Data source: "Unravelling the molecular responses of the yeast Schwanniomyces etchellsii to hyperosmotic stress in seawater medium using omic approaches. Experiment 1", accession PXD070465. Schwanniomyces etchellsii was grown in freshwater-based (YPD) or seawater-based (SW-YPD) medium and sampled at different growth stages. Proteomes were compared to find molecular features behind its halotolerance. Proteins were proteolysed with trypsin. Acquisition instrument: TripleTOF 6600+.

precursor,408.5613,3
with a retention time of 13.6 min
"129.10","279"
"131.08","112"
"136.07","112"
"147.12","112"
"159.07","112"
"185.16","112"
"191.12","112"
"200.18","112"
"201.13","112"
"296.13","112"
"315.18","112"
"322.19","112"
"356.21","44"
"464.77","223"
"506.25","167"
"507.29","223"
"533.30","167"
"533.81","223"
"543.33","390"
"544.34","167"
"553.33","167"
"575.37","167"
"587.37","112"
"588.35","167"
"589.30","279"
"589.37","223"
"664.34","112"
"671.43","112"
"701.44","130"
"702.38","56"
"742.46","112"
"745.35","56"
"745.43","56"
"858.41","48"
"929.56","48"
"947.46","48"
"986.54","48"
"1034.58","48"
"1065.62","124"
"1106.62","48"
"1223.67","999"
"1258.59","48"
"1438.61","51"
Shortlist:
1. ASHWAKPLWK	99%
Chemical formula: C60H86N16O12 | Matched intensity: 27% | Neutral mass: 1222.662 Da
Labelled peaks: y4 at 543.33; y5 +K at 671.43; y6 +A at 742.46; y7++ +W at 464.77; y8 +H at 1065.62; y8++ at 533.30; b2 +AS at 159.07; b3 +H at 296.13; y1-H2O at 129.10; a2 at 131.08